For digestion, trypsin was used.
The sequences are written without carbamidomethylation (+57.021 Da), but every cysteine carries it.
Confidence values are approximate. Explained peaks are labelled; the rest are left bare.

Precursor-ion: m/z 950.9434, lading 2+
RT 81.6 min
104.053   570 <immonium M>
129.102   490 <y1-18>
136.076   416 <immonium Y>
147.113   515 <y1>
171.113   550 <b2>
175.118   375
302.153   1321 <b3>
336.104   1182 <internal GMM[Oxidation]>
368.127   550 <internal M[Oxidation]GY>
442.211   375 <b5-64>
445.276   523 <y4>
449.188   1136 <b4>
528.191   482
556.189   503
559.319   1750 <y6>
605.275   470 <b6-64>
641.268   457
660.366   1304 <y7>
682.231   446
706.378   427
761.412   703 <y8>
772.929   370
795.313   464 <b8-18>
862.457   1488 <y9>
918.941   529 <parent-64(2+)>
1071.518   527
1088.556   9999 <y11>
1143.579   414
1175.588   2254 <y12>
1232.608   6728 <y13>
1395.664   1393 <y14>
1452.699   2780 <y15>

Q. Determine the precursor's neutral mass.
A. From (m/z − 1.00728) × 2 we get 1899.872 Da.

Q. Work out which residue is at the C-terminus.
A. Lysine, K.

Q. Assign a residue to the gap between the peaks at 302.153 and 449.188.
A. They sit 147.035 apart, and that matches methionine (M) with oxidation (residue mass 147.035).

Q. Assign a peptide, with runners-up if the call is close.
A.
* IGMM[Oxidation]GYGSPETTTGGNALK, probability 0.95

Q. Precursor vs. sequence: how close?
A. Calculation gives m/z 950.9426, hence an error of +0.8 ppm.